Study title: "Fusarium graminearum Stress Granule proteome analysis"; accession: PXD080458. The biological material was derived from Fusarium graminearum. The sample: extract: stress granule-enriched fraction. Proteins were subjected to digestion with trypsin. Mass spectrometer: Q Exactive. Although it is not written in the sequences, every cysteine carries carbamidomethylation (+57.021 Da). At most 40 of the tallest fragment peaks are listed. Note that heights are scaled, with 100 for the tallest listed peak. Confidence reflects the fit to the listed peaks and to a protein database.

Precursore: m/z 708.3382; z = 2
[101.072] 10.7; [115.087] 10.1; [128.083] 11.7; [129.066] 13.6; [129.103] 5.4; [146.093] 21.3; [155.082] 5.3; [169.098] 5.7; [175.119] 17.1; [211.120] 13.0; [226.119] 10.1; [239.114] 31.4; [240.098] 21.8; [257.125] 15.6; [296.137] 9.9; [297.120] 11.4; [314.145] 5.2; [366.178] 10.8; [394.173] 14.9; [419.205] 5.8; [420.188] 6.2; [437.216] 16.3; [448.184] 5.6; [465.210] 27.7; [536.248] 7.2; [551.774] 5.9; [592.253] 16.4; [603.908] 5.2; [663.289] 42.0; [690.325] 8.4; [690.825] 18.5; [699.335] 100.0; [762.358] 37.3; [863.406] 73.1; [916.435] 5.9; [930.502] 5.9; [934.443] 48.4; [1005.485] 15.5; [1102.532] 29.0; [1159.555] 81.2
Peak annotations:
ion	m/z
prec-18(2+)	699.335
y11	1159.555
y7	863.406
y8	934.443
y5	663.289
y6	762.358
b2-18	239.114
y10	1102.532
b5-17	465.210
b2-17	240.098
y1	175.119
y4	592.253
b2	257.125
y9	1005.485
b4-17	394.173
b3-17	297.120
a1	101.072
int GPA	226.119
b3-18	296.137
b6-17	536.248
y10(2+)	551.774
y8-18	916.435
int PA	169.098
int GP	155.082
b3	314.145
Candidates:
1) QQGPAATVACQER [confident, 99%]
Elemental formula: C56H94N20O21S
Precursor mass error: -0.3 ppm
Share of listed intensity explained: 80%
Bond coverage: 9 of 12
Source protein: Uncharacterized protein (FUG_LOCUS35006, A0A2H3FJ89)
Organism: Gibberella zeae
Order taken from the database: C10-E12